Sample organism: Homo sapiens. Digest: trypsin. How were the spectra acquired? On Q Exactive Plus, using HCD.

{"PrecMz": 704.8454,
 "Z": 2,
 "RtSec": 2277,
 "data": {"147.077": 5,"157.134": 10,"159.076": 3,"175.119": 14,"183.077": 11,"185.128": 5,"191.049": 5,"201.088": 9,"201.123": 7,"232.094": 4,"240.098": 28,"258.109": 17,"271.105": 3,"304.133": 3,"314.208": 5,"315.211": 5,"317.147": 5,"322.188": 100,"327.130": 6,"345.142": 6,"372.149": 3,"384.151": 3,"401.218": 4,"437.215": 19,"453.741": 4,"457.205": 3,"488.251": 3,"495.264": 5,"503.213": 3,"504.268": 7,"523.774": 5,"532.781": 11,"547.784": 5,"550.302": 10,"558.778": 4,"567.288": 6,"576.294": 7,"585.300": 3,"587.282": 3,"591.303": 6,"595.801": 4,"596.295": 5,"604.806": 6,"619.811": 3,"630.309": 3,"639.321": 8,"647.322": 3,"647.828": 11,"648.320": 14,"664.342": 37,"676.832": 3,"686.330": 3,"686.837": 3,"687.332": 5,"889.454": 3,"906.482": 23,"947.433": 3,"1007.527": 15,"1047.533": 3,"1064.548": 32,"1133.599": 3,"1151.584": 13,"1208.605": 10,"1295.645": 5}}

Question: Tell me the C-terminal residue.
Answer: Arginine (R).

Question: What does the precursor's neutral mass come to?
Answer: 1407.676 Da, the result of (m/z minus 1.00728) times 2.

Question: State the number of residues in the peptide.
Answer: The peptide has 12 residues.

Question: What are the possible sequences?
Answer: (ac)-ASGSGTK(gg)NLDFR, 0.99

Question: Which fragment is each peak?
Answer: 159.076 int(GT), 175.119 y1, 183.077 b2-H2O, 201.088 b2, 232.094 int(SGS), 240.098 b3-H2O, 258.109 b3, 317.147 a4, 322.188 y2, 327.130 b4-H2O, 345.142 b4, 384.151 b5-H2O, 401.218 int(GTK(gg)), 437.215 y3, 453.741 y6 2+, 488.251 int(SGTK(gg)), 495.264 y7-H2O 2+, 503.213 b6, 504.268 y7 2+, 523.774 y8-H2O 2+, 532.781 y8 2+, 550.302 y4, 567.288 y9-H2O 2+, 576.294 y9 2+, 585.300 int(K(gg)NLD), 595.801 y10-H2O 2+, 596.295 y10-NH3 2+, 604.806 y10 2+, 639.321 y11-H2O 2+, 647.322 y5-NH3, 648.320 y11 2+, 664.342 y5, 889.454 y6-NH3, 906.482 y6, 1007.527 y7, 1047.533 y8-NH3, 1064.548 y8, 1151.584 y9, 1208.605 y10, 1295.645 y11